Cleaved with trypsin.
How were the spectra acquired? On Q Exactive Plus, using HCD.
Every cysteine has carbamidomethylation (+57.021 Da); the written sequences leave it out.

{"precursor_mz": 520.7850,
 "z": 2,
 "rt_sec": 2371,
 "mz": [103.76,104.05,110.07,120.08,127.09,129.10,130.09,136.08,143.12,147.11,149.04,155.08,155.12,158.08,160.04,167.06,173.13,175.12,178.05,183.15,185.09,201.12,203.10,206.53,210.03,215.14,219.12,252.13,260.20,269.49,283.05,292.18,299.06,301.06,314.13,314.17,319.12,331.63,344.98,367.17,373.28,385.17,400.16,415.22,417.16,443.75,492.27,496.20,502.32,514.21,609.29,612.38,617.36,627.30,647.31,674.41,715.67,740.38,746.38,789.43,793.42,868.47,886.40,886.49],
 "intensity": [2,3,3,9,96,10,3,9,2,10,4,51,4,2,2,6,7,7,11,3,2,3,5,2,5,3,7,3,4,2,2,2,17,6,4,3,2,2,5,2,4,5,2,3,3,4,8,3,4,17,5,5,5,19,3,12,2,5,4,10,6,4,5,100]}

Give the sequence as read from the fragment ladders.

Precursor at m/z 520.7850 and 2+, hence neutral mass 1039.555 Da.

y series read C-terminus first; origin at water plus a proton (19.018):
y1 147.11: +128.09 = K
y2 260.20: +113.09 = L/I
y3 373.28: +113.08 = L/I
y4 502.32: +129.04 = E
y6 674.41: +172.09 = a gap consistent with A + T
y7 789.43: +115.02 = D
y8 886.49: +97.06 = P
Remainder from the last y ion to MH+: 154.07 = a gap consistent with G + P

b ions, from the N-terminus, starting at a proton (1.007):
b2 155.08: +154.07 = a gap consistent with G + P
b3 252.13: +97.05 = P

Putting the steps together: {154.07}PD{172.09}ELLK. This is not a full sequence. Mass does not tell L from I, so L stands for either.

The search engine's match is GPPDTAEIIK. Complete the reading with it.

The gap of 154.07 is GP, calculated 154.074.
The gap of 172.09 is TA, calculated 172.085.
Peptide mass: 1039.555 Da (calculated).

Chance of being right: 0.99
Ions assigned:
127.09,a2
129.10,y1-H2O
130.09,y1-NH3
147.11,y1
155.08,b2
252.13,b3
260.20,y2
314.13,int(PDT)
314.17,int(AEI)
373.28,y3
385.17,int(PDTA)
415.22,int(TAEI)
417.16,int(DTAE)
443.75,y8++
492.27,y9++
502.32,y4
514.21,int(PDTAE)
627.30,int(PDTAEI)
674.41,y6
789.43,y7
868.47,y8-H2O
886.49,y8